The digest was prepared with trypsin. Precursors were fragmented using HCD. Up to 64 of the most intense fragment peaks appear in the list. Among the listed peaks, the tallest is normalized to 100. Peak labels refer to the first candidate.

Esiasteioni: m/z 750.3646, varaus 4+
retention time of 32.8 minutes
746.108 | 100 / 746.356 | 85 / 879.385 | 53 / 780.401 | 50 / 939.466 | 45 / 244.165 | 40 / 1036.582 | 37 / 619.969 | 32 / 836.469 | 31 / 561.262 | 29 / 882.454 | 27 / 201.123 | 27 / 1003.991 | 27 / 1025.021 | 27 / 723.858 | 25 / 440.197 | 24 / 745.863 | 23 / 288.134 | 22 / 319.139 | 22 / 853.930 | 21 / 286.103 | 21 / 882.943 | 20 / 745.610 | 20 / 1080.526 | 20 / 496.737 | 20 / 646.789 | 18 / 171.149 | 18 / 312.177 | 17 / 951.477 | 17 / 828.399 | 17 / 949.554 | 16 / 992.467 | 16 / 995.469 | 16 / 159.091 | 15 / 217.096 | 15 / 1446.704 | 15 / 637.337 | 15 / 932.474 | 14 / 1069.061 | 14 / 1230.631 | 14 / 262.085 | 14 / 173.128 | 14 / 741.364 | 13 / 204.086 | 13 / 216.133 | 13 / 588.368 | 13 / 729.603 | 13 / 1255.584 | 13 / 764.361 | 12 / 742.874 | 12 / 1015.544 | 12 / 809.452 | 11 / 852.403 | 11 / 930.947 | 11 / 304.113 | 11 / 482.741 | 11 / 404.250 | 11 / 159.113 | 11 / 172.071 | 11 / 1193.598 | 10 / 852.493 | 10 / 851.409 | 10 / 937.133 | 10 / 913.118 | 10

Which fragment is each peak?
404.250 y3+ +KEK, 588.368 y5+ +AL, 852.493 y7+ +TY, 1015.544 y8+ +Y, 1230.631 y10+ +SQ, 1446.704 y12+ +SE, 723.858 y12++, 780.401 y13++ +I, 853.930 y14++ +F, 882.454 y15++ +G, 939.466 y16++ +N, 1003.991 y17++ +E, 913.118 y24+++, 262.085 b2+ +TC(cam), 764.361 b7+, 879.385 b8+ +D, 440.197 b8++, 992.467 b9+ +I, 496.737 b9++, 561.262 b10++ +E, 646.789 b12++ +NG, 930.947 y16-NH3++, 995.469 y17-NH3++, 746.356 b7-H2O+, 745.863 prec-H2O++++, 746.108 prec-NH3++++, 172.071 internal NG, 173.128 internal SI-CO, 201.123 internal SI, 216.133 internal SK, 286.103 internal SES-H2O, 304.113 internal SES, 319.139 internal NGF

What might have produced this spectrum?
TC(cam)SKSSIDIENGFISESQYTYALKEK [99%]